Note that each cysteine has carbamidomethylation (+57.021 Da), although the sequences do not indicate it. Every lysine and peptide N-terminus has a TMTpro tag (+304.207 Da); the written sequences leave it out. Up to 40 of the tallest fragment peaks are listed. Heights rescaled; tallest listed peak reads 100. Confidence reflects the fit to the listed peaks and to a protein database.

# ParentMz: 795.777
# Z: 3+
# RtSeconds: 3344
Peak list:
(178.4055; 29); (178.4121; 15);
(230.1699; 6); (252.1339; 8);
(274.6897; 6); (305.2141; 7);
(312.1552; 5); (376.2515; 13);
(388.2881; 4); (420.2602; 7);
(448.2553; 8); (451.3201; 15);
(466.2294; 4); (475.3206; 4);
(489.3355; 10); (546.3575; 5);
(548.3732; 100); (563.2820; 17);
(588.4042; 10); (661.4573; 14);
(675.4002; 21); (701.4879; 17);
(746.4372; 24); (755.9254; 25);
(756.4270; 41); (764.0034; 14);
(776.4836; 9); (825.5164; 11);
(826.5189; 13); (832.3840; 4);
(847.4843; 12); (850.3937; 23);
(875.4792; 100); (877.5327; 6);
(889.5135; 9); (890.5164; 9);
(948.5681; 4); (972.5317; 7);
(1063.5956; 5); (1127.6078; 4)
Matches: {"ALGEAEPPGPVDATDLPK": 0.99}
PTMs: only the fixed ones
Monoisotopic mass: 2384.3084 Da
Cleavages seen: 14 of 17
Protein's organism: Homo sapiens
Precursor neutral mass: 2384.309 Da
Peptide ends: one end was not made by the enzyme
Peak annotations: [(451.3201, "y1"), (548.3732, "y2"), (274.6897, "y2++"), (661.4573, "y3"), (776.4836, "y4"), (877.5327, "y5"), (948.5681, "y6"), (1063.5956, "y7"), (755.9254, "y12++"), (376.2515, "b1"), (489.3355, "b2"), (546.3575, "b3"), (675.4002, "b4"), (746.4372, "b5"), (875.4792, "b6"), (972.5317, "b7"), (847.4843, "a6"), (252.1339, "internal-PPG"), (312.1552, "internal-PVD"), (448.2553, "internal-PPGPV"), (466.2294, "internal-PGPVD"), (563.2820, "internal-PPGPVD"), (305.2141, "tag ion"), (756.4270, "y12++ M+1")]

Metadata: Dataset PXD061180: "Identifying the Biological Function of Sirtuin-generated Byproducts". The sample originates from Homo sapiens. Conditions of this sample: strain: HCT116; material: cell lysate; extract: soluble fraction after 48-58 °C heat gradient; multiplexed treatments: water control, O-acetyl-ADP-ribose, ADP-ribose, nicotinamide, NAD, AMP (1 mM each). Peptides were generated by digestion with trypsin. Spectra from Orbitrap Fusion Lumos, fragmentation method HCD.